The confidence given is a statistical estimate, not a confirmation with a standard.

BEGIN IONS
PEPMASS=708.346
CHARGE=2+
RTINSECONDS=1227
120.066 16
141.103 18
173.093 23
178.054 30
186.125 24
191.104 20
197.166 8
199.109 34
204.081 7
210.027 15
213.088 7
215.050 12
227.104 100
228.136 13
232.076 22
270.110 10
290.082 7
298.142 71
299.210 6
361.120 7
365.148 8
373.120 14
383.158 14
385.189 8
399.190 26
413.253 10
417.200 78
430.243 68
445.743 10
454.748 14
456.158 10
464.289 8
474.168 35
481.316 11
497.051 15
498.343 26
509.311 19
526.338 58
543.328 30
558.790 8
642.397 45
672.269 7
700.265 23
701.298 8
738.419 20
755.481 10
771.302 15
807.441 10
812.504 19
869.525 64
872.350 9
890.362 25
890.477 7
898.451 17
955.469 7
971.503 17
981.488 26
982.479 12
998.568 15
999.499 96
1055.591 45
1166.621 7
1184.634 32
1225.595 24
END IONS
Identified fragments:
m/z 430.243: y4+
m/z 543.328: y5+ +L
m/z 642.397: y6+ +V
m/z 755.481: y7+ +I
m/z 812.504: y8+ +G
m/z 869.525: y9+ +G
m/z 998.568: y10+ +E
m/z 1055.591: y11+ +G
m/z 1184.634: y12+ +E
m/z 232.076: b2+ +AC[+57.0215]
m/z 361.120: b3+ +E
m/z 1166.621: y12-H2O+
m/z 204.081: a2+
m/z 228.136: internal GGI
Candidates:
* AC[+57.0215]EGEGGIVLPASR [probable, 90%]
Modifications: carbamidomethylation on C2
Molecular formula: C58H98N18O21S
Backbone bonds with an ion: 9 of 13
Organism: Kuenenia stuttgartiensis
Precursor neutral mass: 1414.677 Da

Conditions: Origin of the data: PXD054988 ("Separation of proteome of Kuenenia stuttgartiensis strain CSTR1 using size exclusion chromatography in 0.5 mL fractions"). Sample origin: Candidatus Kuenenia stuttgartensis. Cell extract of the anammox bacterium Kuenenia stuttgartiensis strain CSTR1 was separated by size exclusion chromatography into 0.5 mL fractions. Each fraction and the crude extract were analysed by shotgun proteomics to map protein elution profiles. Conditions of this sample: run type: fraction series; strain: CSTR1; material: cell extract; extract: size exclusion fraction F17 (0.5 mL); fraction: F17. Digestion protease: trypsin. The mass spectrometer used was Orbitrap Fusion, with HCD as the fragmentation method.